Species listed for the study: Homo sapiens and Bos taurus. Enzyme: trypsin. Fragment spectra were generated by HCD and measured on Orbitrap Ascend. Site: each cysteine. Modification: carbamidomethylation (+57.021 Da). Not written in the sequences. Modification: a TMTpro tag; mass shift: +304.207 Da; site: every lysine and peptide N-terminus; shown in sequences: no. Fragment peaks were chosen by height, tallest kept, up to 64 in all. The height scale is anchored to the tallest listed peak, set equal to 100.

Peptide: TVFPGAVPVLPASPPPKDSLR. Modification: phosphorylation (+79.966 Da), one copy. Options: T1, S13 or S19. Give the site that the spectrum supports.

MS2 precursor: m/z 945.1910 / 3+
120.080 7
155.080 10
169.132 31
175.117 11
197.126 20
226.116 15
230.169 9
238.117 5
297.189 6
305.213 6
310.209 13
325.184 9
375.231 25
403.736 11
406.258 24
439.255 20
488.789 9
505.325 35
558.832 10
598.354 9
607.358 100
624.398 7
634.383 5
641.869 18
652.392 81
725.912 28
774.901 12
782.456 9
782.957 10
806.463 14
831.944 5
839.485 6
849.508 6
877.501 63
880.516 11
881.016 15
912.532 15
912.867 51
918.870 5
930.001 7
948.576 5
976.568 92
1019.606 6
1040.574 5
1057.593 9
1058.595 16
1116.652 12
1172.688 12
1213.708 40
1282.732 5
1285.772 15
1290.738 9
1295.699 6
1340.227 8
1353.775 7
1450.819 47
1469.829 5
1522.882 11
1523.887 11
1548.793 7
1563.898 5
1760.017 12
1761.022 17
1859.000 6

Result: site S13, TVFPGAVPVLPAS[Phospho]PPPKDSLR. S13, not S19, is consistent with y3 at 375.231, y8²⁺ at 607.358 and y8 at 1213.708. Agreement with b3 at 652.392, b6 at 877.501 and b7 at 976.568 is found for S13 but not for T1.

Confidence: 0.99
Marked peaks:
175.12 y1
375.23 y3
1019.61 y6
1116.65 y7
558.83 y7²⁺
1213.71 y8
607.36 y8²⁺
1548.79 y11
774.90 y11²⁺
406.26 b1
505.33 b2
652.39 b3
806.46 b5
877.50 b6
976.57 b7
1172.69 b9
1285.77 b10
598.35 y8-H2O²⁺
1282.73 y9-H3PO4
641.87 y9-H3PO4²⁺
1353.78 y10-H3PO4
1450.82 y11-H3PO4
725.91 y11-H3PO4²⁺
1563.90 y12-H3PO4
782.46 y12-H3PO4²⁺
1760.02 y14-H3PO4
880.52 y14-H3PO4²⁺
634.38 b3-H2O
1522.88 b13-H3PO4
624.40 a3
849.51 a6
948.58 a7
912.53 prec-H3PO4³⁺
155.08 internal-PG
169.13 internal-VP-CO
197.13 internal-VP
226.12 internal-PGA
310.21 internal-PVL
325.18 internal-PGAV
839.49 internal-PPPKD
120.08 F immonium
305.21 intact tag
782.96 y12-H3PO4²⁺ iso1
881.02 y14-H3PO4²⁺ iso1
1523.89 b13-H3PO4 iso1
1761.02 y14-H3PO4 iso1